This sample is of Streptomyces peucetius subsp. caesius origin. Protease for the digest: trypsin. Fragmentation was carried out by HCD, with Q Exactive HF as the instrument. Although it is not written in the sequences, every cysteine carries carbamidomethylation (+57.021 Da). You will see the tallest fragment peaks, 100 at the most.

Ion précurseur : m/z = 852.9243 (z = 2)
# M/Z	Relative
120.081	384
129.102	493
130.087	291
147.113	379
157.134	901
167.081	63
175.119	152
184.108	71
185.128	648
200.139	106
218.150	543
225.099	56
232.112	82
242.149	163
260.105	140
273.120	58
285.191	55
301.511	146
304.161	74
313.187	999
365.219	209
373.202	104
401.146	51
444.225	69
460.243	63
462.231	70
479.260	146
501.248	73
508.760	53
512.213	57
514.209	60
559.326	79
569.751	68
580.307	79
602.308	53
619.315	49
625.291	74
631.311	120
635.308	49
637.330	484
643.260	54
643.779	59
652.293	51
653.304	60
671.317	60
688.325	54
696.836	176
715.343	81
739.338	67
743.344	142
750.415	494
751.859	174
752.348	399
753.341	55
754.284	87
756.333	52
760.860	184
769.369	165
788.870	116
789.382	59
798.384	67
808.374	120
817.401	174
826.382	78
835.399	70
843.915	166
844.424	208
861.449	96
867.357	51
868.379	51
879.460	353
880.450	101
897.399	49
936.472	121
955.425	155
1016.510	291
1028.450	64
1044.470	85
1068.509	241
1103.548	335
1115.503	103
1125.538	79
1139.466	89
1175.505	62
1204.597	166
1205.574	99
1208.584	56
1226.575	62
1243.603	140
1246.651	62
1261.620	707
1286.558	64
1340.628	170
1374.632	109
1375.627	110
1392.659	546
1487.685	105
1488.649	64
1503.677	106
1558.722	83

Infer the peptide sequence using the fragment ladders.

The precursor is at m/z 852.9243, its charge is 2+, and its neutral mass is 1703.834 Da.

Here is the y series, read from the C-terminus and starting from water plus a proton (19.018):
y1 147.113: +128.095 = K
y2 218.150: +71.037 = A
y3 365.219: +147.069 = F
y4 479.260: +114.041 = N
y5 580.307: +101.047 = T
y6 637.330: +57.023 = G
y7 750.415: +113.085 = L/I
y8 879.460: +129.045 = E
y9 1016.510: +137.050 = H
y10 1103.548: +87.038 = S
y11 1204.597: +101.049 = T
y12 1261.620: +57.023 = G
y13 1392.659: +131.039 = M
The last y ion falls 312.18 short of MH+, which corresponds to a gap consistent with R + R

b ions: N-terminus first, starting mass one proton (1.007):
b2 185.128: +184.121 = a mass that would fit A + L/I
b3 313.187: +128.059 = Q
b4 444.225: +131.038 = M
b5 501.248: +57.023 = G
b 826.382: +325.134 = residues not identified by this step
b 955.425: +129.043 = E
b 1068.509: +113.084 = L/I
b 1125.538: +57.029 = G
b 1226.575: +101.037 = T
b 1340.628: +114.053 = N
b 1487.685: +147.057 = F
b 1558.722: +71.037 = A
Going from the last b ion to the whole peptide (MH+ minus water): 128.11 = K

These singly charged ions give only part of the sequence: [184.121 Da]QMGTSHELGTNFAK. L stands for leucine or isoleucine, which have the same mass.

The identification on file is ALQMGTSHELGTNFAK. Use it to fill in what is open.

The gap of 184.121 is AL, calculated 184.121.
Whole peptide: calculated 1703.830 Da, measured 1703.834.

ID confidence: 99%
Peak assignments:
120.081  immonium F
129.102  y1-H2O+
130.087  y1-NH3+
147.113  y1+
157.134  a2+
185.128  b2+
200.139  y2-H2O+
218.150  y2+
225.099  int(SH)
232.112  int(QM-CO)
242.149  int(LQ)
260.105  int(QM)
273.120  int(GTN)
285.191  a3+
313.187  b3+
365.219  y3+
444.225  b4+
462.231  y4-NH3+
479.260  y4+
501.248  b5+
508.760  y9++
580.307  y5+
619.315  y6-H2O+
631.311  y12++
637.330  y6+
671.317  b7-H2O+
688.325  y13-NH3++
696.836  y13++
750.415  y7+
751.859  y14-H2O++
752.348  y14-NH3++
760.860  y14++
808.374  b8-H2O+
817.401  y15++
826.382  b8+
843.915  parent-H2O++
844.424  parent-H2O++ isotope
861.449  y8-H2O+
879.460  y8+
955.425  b9+
1016.510  y9+
1068.509  b10+
1103.548  y10+
1125.538  b11+
1204.597  y11+
1208.584  b12-H2O+
1226.575  b12+
1243.603  y12-H2O+
1261.620  y12+
1340.628  b13+
1374.632  y13-H2O+
1375.627  y13-NH3+
1392.659  y13+
1487.685  b14+
1503.677  y14-NH3+
1558.722  b15+